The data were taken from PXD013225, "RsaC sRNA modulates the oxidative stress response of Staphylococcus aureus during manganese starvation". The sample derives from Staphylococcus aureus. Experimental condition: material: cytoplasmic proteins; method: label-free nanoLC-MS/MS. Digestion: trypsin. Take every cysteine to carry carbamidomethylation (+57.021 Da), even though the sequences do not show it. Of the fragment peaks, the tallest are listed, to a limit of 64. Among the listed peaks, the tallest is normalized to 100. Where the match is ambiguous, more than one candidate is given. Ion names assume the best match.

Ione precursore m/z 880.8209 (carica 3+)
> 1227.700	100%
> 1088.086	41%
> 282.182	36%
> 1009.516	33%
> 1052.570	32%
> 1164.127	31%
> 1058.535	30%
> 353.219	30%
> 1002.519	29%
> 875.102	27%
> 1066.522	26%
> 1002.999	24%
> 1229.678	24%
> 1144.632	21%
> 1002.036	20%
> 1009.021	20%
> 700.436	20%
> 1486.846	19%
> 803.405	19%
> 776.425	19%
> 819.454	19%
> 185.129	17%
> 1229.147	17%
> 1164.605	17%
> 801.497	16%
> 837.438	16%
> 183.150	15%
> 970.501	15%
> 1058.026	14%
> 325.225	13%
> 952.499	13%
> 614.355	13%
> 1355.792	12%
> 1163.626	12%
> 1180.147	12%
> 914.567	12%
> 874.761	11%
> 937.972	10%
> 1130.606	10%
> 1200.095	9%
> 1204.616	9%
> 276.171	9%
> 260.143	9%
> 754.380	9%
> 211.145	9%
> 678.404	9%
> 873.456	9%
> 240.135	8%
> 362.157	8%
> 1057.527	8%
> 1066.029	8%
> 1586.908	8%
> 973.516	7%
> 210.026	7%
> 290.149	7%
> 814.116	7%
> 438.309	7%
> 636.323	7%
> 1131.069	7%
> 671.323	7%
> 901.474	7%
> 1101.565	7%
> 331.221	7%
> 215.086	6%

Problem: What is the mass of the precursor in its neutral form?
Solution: With 1.00728 as the proton mass, (m/z − 1.00728) × 3 = 2639.441 Da.

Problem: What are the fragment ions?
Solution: 700.436 [y6], 801.497 [y7], 914.567 [y8], 1227.700 [y11], 614.355 [y11 2+], 1355.792 [y12], 678.404 [y12 2+], 1486.846 [y13], 973.516 [y17 2+], 1002.036 [y18 2+], 1052.570 [y19 2+], 1088.086 [y20 2+], 1144.632 [y21 2+], 1180.147 [y22 2+], 819.454 [y23 3+], 185.129 [b2], 282.182 [b3], 353.219 [b4], 837.438 [b9-H2O], 325.225 [a4], 183.150 [int. PL-CO], 211.145 [int. PL], 240.135 [int. APA], 260.143 [int. MK]

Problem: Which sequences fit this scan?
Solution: IAPALATGCSLVMKPSEITPLTTIR
How sure: very high, 99%